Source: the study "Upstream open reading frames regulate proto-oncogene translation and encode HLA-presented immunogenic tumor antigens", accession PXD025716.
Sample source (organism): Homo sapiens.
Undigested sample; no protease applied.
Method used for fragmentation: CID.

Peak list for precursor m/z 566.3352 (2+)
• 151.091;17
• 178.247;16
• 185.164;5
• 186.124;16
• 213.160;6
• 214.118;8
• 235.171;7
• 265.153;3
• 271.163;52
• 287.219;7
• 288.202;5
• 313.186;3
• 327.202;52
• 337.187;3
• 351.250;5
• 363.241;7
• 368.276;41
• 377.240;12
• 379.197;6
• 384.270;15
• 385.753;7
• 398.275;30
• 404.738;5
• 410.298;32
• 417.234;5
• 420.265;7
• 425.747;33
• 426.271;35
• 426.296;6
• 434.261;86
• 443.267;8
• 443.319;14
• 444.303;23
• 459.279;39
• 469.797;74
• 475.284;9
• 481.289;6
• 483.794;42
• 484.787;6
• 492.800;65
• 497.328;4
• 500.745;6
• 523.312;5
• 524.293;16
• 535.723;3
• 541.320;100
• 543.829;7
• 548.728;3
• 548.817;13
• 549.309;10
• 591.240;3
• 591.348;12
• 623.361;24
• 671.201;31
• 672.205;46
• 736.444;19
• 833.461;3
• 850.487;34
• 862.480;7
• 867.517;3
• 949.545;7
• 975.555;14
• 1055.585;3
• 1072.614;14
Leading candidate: RIRDVINVF (confident)
Modifications: none
Theoretical neutral mass: 1130.6560 Da
Bond coverage: 7 of 8
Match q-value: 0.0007
Residues the ladder does not order: V5-I6
Ion assignments: 265.153 is y2+ +VF; 379.197 is y3+ +N; 591.348 is y5+ +VI; 862.480 is y7+ +RD; 975.555 is y8+ +I; 426.296 is b3+ +RIR; 541.320 is b4+ +D; 271.163 is b4++; 377.240 is b6++ +VI; 867.517 is b7+ +N; 434.261 is b7++; 483.794 is b8++ +V; 523.312 is b4-H2O+; 524.293 is b4-NH3+; 623.361 is b5-NH3+; 736.444 is b6-NH3+; 850.487 is b7-NH3+; 425.747 is b7-NH3++; 949.545 is b8-NH3+; 475.284 is b8-NH3++; 185.164 is int(VI-CO); 186.124 is int(NV-CO); 213.160 is int(VI); 214.118 is int(NV); 327.202 is int(VIN); 426.271 is int(VINV)